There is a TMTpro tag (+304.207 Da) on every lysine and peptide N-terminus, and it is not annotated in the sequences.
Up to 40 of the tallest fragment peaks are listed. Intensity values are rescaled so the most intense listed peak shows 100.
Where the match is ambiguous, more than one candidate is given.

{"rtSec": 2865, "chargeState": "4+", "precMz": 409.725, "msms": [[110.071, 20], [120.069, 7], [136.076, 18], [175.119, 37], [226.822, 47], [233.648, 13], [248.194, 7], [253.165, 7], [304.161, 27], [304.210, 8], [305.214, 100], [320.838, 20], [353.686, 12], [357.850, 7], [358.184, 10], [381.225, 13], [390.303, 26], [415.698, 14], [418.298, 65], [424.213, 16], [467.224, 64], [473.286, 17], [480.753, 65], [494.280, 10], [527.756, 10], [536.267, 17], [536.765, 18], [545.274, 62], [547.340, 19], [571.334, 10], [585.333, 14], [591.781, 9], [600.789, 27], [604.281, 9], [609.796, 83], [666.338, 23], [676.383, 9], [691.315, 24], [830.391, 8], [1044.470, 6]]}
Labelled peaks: 110.071 immonium H | 136.076 immonium Y | 175.119 y1 | 304.161 y2 | 305.214 tag ion | 320.838 y7+++ | 390.303 a1 | 415.698 y6-NH3++ | 418.298 b1 | 424.213 y6++ | 467.224 y3 | 473.286 b5++ | 480.753 y7++ | 494.280 internal LRSH | 536.267 y8-H2O++ | 536.765 y8-NH3++ | 545.274 y8++ | 547.340 b2 | 585.333 b7++ | 600.789 y9-H2O++ | 604.281 y4 | 609.796 y9++ | 676.383 b3 | 691.315 y5 | 830.391 y6-NH3
Proposed sequence: LEELRSHYER
P(correct): 0.99
Calculated monoisotopic mass: 1634.8701 Da
Intensity explained: 81%
Backbone bonds with an ion: 9 of 9
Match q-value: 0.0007
Neutral mass: 1634.871 Da
Order not fixed by the main ion series: none

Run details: The proteins had been digested by trypsin. The mass spectrometer used for acquisition was Orbitrap Fusion Lumos.